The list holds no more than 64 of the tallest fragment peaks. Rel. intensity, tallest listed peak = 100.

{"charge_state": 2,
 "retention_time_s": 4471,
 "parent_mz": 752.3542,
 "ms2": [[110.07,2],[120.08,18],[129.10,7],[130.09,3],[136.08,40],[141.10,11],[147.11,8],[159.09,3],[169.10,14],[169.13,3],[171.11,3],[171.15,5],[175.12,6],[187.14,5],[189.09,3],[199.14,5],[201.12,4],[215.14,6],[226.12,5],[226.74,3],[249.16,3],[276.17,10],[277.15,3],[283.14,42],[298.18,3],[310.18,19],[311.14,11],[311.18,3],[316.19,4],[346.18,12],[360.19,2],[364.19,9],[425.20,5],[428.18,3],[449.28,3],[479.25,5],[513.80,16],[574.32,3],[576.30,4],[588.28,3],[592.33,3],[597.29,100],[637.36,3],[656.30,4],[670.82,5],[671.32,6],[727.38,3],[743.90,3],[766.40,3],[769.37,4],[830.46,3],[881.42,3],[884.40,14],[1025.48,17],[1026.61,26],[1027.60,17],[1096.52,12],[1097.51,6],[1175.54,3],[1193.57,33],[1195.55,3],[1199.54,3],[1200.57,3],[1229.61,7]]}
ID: YFPAGSDEVIDYK, 0.99
Elemental formula: C70H98N14O23
Monoisotopic mass: 1502.6929 Da
Matched intensity: 61%
Backbone bonds with an ion: 9 of 12
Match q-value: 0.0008
Precursor neutral mass: 1502.694 Da
Peak labels: 147.11 y1; 310.18 y2; 425.20 y3; 637.36 y5; 766.40 y6; 1025.48 y9; 1096.52 y10; 1193.57 y11; 597.29 y11 2+; 670.82 y12 2+; 311.14 b2; 129.10 y1-H2O; 130.09 y1-NH3; 588.28 y11-H2O 2+; 283.14 a2; 141.10 int(PA-CO); 169.10 int(PA); 226.12 int(PAG); 428.18 int(PAGSD); 120.08 imm F; 136.08 imm Y; 671.32 y12 2+ isotope

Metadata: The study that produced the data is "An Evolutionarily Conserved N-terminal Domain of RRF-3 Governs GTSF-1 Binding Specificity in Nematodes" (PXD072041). The study's record names Caenorhabditis briggsae and Pristionchus pacificus. The sample: material: whole animals (gravid adults); genotype: wild type; treatment: IgG control (rabbit IgG); time: adult; extract: immunoprecipitation. Peptides were generated by digestion with trypsin. Data were collected with HCD fragmentation on Q Exactive Plus.